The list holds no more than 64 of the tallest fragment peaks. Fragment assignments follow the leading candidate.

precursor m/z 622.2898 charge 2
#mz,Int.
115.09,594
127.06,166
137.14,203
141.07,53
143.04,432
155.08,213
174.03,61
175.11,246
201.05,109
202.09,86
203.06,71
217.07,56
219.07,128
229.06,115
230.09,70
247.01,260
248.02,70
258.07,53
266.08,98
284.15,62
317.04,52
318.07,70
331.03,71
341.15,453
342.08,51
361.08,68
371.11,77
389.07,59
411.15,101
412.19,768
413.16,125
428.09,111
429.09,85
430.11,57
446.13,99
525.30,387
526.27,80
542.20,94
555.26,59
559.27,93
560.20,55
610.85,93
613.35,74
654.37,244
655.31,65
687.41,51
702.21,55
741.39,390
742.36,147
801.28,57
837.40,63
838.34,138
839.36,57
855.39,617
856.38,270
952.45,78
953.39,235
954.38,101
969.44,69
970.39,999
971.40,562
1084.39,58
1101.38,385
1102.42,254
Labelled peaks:
155.08	y1 +K(+8.01)
284.15	y2 +E
341.15	y3 +G
412.19	y4 +A
525.30	y5 +I
654.37	y6 +E
741.39	y7 +S
855.39	y8 +N
428.09	y8²⁺
970.39	y9 +D
1101.38	y10 +M
143.04	b2 +AA
389.07	b4 +MD
137.14	y1-H2O
266.08	y2-H2O
837.40	y8-H2O
838.34	y8-NH3
952.45	y9-H2O
953.39	y9-NH3
1084.39	y10-NH3
542.20	y10-H2O²⁺
702.21	b7-NH3
115.09	a2
361.08	a4
613.35	p-H2O²⁺
413.16	y4+i
526.27	y5+i
655.31	y6+i
742.36	y7+i
839.36	y8-NH3+i
856.38	y8+i
954.38	y9-NH3+i
971.40	y9+i
1102.42	y10+i
Best match: AAMDNSEIAGEK(+8.01)
Estimated confidence: 0.99
Alternative assignments: none
Mods: a heavy SILAC label on K12 | Theoretical neutral mass: 1242.5642 Da | Share of listed intensity explained: 76% | Backbone bonds with an ion: 10 of 11 | From protein: MICOS complex subunit MIC60 (IMMT, Q16891) | Protein positions: 258-269 | Measured neutral mass: 1242.565 Da | Stretches of unproven order: none

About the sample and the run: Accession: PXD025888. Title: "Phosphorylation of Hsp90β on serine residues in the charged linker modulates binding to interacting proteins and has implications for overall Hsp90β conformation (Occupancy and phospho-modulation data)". This one is from Homo sapiens. MS instrument: Orbitrap Fusion. Fragment tolerance: 0.5 m/z.